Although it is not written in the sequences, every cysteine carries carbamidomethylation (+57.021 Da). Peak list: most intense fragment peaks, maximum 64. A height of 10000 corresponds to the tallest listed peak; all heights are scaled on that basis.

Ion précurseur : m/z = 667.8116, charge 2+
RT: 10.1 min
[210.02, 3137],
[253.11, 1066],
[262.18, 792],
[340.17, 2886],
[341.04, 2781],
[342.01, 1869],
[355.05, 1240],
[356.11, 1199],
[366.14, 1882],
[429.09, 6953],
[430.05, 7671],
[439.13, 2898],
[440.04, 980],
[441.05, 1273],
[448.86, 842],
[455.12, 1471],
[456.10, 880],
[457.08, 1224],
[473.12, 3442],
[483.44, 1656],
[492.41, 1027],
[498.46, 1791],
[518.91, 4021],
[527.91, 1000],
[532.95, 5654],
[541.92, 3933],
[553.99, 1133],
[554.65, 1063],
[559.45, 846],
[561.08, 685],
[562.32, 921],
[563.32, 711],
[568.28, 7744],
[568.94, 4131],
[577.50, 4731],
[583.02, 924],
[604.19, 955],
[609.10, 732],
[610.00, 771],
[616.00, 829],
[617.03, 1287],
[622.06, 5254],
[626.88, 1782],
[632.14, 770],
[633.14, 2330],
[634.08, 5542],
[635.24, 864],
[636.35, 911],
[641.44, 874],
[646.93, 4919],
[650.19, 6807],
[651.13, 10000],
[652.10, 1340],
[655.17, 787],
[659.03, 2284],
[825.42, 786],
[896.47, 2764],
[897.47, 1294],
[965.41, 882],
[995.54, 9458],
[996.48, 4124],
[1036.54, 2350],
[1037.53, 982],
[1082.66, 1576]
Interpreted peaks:
ion	m/z
y2+ +AY	253.11
y3+ +S	340.17
y4+ +V	439.13
y9+	965.41
y9++	483.44
y11++ +AQ	583.02
b8+	825.42
b9+ +A	896.47
b10+ +V	995.54
b10++	498.46
b11+ +S	1082.66
b11++	541.92
b12++ +A	577.50
p-H2O++	659.03
y4+ isotope	440.04
b9+ isotope	897.47
b10+ isotope	996.48
Candidate: VAAQCSHAAVSAY
Confidence in the match: 0.99
Modified residues: only the fixed ones
Precursor error: +0.1 ppm
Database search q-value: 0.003
From protein: Peptidyl-tRNA hydrolase 2, mitochondrial (PTRH2, Q9Y3E5)
Observed mass: 1333.609 Da
Cleavage: one end was not made by the enzyme

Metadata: Taxonomy: Homo sapiens. The sample: strain: U1 (HIV-1 infected promonocytic cell line); material: cell lysate, PMA-differentiated monocyte-derived macrophages; treatment: biotinylated cannabidiol bait; extract: streptavidin pull-down, high salt wash (TNE300 + 0.1% NP40). Cleavage enzyme: trypsin. Fragmentation by CID; spectra measured on Orbitrap Fusion. The fragment scans are low resolution (about ±0.5 m/z).